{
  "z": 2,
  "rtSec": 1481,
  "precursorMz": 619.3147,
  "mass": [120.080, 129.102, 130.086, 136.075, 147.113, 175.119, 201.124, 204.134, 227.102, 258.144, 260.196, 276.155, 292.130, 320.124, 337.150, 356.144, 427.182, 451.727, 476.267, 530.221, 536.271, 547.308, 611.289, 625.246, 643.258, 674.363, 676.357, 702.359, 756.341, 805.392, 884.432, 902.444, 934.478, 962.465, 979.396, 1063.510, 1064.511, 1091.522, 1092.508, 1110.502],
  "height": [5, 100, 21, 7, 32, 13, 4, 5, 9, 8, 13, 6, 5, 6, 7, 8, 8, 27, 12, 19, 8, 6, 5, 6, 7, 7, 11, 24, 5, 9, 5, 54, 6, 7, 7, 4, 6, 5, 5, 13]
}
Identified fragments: 147.113 is y1+ +K | 276.155 is y2+ +E | 536.271 is y4+ +PY | 476.267 is b4+ | 702.359 is b6+ +PE | 962.465 is b8+ +PY | 1091.522 is b9+ +E | 129.102 is y1-H2O+ | 130.086 is y1-NH3+ | 258.144 is y2-H2O+ | 1063.510 is y9-H2O+ | 1064.511 is y9-NH3+ | 674.363 is a6+ | 934.478 is a8+ | 136.075 is immonium Y
Call: RYGVPEPYEK
Match probability: 0.90
Mods: none
Chemical formula: C57H84N14O17
Calculated monoisotopic mass: 1236.6139 Da
Mass error: +0.8 ppm
Share of listed intensity explained: 49%
Bonds covered: 4 of 9
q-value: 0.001
Neutral mass: 1236.615 Da

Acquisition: Source species: Arabidopsis thaliana. Protease: trypsin. Fragment spectra were generated by HCD and measured on Orbitrap Exploris 480.